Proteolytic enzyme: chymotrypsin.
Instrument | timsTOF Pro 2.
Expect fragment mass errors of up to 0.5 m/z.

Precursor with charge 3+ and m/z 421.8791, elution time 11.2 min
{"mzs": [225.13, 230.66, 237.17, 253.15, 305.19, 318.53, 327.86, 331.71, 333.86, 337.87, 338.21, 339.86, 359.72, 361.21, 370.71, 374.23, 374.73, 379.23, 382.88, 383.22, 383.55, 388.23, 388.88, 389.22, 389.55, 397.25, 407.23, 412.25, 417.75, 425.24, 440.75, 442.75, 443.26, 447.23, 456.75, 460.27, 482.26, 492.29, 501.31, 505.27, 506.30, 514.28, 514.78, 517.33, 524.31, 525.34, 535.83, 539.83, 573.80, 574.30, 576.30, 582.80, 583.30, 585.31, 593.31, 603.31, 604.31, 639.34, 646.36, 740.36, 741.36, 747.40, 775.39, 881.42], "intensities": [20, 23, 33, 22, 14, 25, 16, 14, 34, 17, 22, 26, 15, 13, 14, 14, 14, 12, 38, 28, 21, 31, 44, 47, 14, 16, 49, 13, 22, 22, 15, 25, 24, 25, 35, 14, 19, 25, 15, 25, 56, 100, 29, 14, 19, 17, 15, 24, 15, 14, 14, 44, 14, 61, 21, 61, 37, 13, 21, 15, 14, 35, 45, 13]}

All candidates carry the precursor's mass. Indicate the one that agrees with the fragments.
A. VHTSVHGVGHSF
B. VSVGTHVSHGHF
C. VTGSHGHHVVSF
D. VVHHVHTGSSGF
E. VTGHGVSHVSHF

Pick A, VHTSVHGVGHSF. For the b and y ions, the match counts are 13 for A, 2 for B, 8 for C, 3 for D and 3 for E.

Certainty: near certain, 99%
Identified fragments: 514.28 -> y10²⁺ | 603.31 -> y6 | 506.30 -> b10²⁺ | 407.23 -> b4-H2O | 389.22 -> y11³⁺ | 582.80 -> y11²⁺ | 237.17 -> b2 | 447.23 -> y4 | 253.15 -> y2 | 338.21 -> b3 | 425.24 -> b4 | 524.31 -> b5 | 359.72 -> b7²⁺ | 740.36 -> y7 | 370.71 -> y7²⁺